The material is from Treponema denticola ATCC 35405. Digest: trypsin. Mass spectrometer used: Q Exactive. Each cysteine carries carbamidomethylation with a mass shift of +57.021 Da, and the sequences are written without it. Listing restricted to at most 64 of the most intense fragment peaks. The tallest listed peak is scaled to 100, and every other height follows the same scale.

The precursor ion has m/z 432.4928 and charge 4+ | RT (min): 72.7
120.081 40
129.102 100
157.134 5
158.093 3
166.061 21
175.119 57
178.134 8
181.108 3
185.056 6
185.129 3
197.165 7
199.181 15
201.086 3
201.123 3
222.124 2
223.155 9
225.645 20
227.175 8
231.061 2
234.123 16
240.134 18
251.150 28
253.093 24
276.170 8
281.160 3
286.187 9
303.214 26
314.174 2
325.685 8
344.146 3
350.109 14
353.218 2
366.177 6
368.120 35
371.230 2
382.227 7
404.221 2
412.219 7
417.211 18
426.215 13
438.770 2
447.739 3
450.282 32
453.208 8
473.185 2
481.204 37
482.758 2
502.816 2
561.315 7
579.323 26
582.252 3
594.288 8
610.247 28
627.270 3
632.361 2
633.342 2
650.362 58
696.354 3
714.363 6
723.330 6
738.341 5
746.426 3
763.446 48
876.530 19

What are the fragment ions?
175.119 is y1 +R; 303.214 is y2 +K; 450.282 is y3 +F; 225.645 is y3 2+; 579.323 is y4 +E; 650.362 is y5 +A; 325.685 is y5 2+; 763.446 is y6 +L; 382.227 is y6 2+; 876.530 is y7 +L; 438.770 is y7 2+; 502.816 is y8 2+ +K; 404.221 is y13 4+; 251.150 is b2 +IH; 366.177 is b3 +D; 481.204 is b4 +D; 594.288 is b5 +L; 723.330 is b6 +E; 426.215 is b7 2+ +K; 482.758 is b8 2+ +L; 158.093 is y1-NH3; 286.187 is y2-NH3; 561.315 is y4-H2O; 281.160 is y4-H2O 2+; 746.426 is y6-NH3; 417.211 is b7-H2O 2+; 223.155 is a2; 453.208 is a4; 157.134 is internal LA-CO; 185.129 is internal LA; 199.181 is internal LL-CO; 201.086 is internal AE; 227.175 is internal LL; 231.061 is internal DD; 253.093 is internal HD; 276.170 is internal FK; 314.174 is internal LAE; 344.146 is internal DDL; 353.218 is internal LEK-H2O; 368.120 is internal HDD; 371.230 is internal LEK; 473.185 is internal DDLE; 120.081 is immonium F

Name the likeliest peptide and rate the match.
IHDDLEKLLAEFKR
Confidence: secure, 99%